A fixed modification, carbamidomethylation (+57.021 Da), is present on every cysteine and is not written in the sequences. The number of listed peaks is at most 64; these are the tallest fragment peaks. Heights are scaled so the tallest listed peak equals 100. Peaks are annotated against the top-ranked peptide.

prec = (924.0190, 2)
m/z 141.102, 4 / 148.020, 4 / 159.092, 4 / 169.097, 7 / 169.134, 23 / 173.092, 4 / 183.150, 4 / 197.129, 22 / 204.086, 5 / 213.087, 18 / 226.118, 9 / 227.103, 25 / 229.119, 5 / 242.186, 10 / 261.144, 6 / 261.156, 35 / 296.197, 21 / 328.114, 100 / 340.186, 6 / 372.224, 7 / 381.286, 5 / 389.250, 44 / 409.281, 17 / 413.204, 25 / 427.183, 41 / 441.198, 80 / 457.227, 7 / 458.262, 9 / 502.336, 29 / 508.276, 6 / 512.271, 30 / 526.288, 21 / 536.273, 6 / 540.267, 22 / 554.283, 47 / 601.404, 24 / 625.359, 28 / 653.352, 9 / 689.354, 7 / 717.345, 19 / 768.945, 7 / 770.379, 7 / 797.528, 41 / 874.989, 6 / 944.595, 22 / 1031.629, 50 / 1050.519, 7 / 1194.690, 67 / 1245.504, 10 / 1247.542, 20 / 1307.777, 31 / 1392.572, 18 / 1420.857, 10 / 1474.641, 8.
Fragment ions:
261.156: y2 +NK
389.250: y3 +K
502.336: y4 +I
601.404: y5 +V
797.528: y7 +PV
944.595: y8 +F
1031.629: y9 +S
1194.690: y10 +Y
1307.777: y11 +L
1420.857: y12 +L
197.129: b2 +VP
427.183: b4 +DD
540.267: b5 +L
653.352: b6 +L
1050.519: b9 +YSF
372.224: y3-NH3
169.134: a2
512.271: a5
625.359: a6
213.087: internal-PD
229.119: internal-DL
242.186: internal-IK
296.197: internal-PVV
328.114: internal-PDD
409.281: internal-PVVI
441.198: internal-PDDL
457.227: internal-DDLL
554.283: internal-PDDLL
717.345: internal-PDDLLY
Match: VPDDLLYSFPVVIKNK
Confidence in the match: almost certain
Other candidates: none
Calculated mass: 1846.0240 Da | Precursor mass error: -0.3 ppm | Explained intensity: 79% | Bonds covered: 11 of 15 | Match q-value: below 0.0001 | Taxon: Mus musculus | Measured neutral mass: 1846.023 Da | Residues whose order the peaks leave open: V1-P2, P10-V11, N15-K16

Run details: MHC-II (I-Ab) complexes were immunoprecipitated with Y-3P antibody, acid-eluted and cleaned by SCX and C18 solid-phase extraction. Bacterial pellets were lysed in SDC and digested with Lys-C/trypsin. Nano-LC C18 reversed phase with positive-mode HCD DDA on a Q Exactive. The spectra come from peptides that were not subjected to protease digestion. The data come from Q Exactive.